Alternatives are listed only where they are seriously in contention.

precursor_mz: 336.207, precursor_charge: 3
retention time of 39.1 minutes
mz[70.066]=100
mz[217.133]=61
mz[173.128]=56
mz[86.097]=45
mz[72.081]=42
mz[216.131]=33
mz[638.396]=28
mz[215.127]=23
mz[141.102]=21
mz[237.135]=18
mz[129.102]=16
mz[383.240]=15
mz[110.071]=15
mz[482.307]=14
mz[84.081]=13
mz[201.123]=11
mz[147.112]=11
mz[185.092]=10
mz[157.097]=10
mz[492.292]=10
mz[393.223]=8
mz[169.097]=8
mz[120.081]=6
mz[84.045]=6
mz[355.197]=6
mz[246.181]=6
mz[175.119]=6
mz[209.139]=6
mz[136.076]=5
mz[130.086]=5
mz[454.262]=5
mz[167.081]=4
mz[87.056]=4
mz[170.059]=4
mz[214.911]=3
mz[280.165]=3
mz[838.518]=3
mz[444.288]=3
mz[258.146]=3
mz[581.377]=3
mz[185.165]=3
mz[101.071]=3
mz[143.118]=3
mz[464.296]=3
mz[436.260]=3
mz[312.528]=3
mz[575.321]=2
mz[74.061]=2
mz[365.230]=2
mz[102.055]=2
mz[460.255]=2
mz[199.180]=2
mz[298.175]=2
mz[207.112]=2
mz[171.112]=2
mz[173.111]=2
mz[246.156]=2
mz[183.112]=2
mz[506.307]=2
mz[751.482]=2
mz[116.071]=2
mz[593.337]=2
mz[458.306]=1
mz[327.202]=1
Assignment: APSLGVVHVK
Confidence: 0.99
Mods: none; Chemical formula: C46H79N13O12; Calculated monoisotopic mass: 1005.5971 Da; Intensity explained: 72%; Cleavages seen: 9 of 9; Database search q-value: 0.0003; From protein: Small ribosomal subunit protein uS11c (rps11, G9FI80); Protein positions: 16-25; Observed mass: 1005.599 Da; Order not shown by the fragments: none
Annotated peaks:
ion	m/z
y1	147.112
y1++	74.061
y2	246.181
y3	383.240
y4	482.307
y5	581.377
y6	638.396
y7	751.482
y8	838.518
y9+++	312.528
b2	169.097
y1-H2O	129.102
y1-NH3	130.086
y3-H2O	365.230
y4-H2O	464.296
a2	141.102
internal LG-CO	143.118
internal GV	157.097
internal PS-H2O	167.081
internal LG	171.112
internal SL-CO	173.128
internal SL-H2O	183.112
internal PS	185.092
internal SL	201.123
internal VH-CO	209.139
internal VH	237.135
internal SLG	258.146
internal PSL-H2O	280.165
internal PSL	298.175
internal PSLG	355.197
internal GVVH	393.223
imm(P)	70.066
imm(V)	72.081
imm(K-NH3)	84.081
imm(L/I)	86.097
imm(H)	110.071

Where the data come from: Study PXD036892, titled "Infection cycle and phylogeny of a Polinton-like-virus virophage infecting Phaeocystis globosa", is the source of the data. Conditions of this sample: method: Q Exactive HF. Protease for the digest: trypsin. The experiment used HCD for fragmentation.